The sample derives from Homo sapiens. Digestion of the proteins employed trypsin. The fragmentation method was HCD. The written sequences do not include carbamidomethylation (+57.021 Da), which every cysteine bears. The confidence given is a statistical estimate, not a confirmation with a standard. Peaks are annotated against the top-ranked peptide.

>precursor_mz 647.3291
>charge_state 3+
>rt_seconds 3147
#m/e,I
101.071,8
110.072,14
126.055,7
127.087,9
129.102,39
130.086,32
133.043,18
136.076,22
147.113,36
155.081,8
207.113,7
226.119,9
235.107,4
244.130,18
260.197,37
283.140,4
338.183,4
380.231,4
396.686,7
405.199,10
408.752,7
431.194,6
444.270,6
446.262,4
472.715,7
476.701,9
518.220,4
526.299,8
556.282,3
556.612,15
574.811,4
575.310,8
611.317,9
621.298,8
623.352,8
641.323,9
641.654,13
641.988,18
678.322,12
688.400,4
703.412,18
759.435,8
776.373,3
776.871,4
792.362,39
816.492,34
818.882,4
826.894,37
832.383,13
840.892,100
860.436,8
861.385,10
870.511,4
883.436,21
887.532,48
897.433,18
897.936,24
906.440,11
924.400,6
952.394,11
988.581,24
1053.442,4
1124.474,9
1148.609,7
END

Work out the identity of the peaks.
129.102 -> y1-18, 130.086 -> y1-17, 133.043 -> imm. C(cam), 136.076 -> imm. Y, 147.113 -> y1, 207.113 -> a2, 235.107 -> b2, 260.197 -> y2, 396.686 -> b7^2, 408.752 -> y7^2, 444.270 -> y8^2, 446.262 -> y4, 476.701 -> b8^2, 518.220 -> b9-18^2, 574.811 -> y10^2, 621.298 -> b5, 641.323 -> precursor-18^3, 641.654 -> precursor-17^3, 641.988 -> precursor-17^3 isotope, 678.322 -> b6, 703.412 -> y6, 776.373 -> b14^2, 776.871 -> b14^2 isotope, 792.362 -> b7, 816.492 -> y7, 832.383 -> b15-17^2, 840.892 -> b15^2, 870.511 -> y8-17, 887.532 -> y8, 897.433 -> b16^2, 897.936 -> b16^2 isotope, 924.400 -> a8, 952.394 -> b8, 988.581 -> y9, 1053.442 -> b9, 1124.474 -> b10, 1148.609 -> y10

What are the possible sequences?
1) YARTEGNCTALTRGELK: high, 99%

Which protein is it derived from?
Cornulin (CRNN, Q9UBG3), residues 18 to 34.

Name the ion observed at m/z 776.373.
Ion b14^2 is the peak at m/z 776.373: the first 14 residues (YARTEGNCTALTRG), charge 2+.

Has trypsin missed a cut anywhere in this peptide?
It contains 2, located after R3 and R13.

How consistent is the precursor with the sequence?
The calculated m/z comes out at 647.3267, for an error of +3.8 ppm.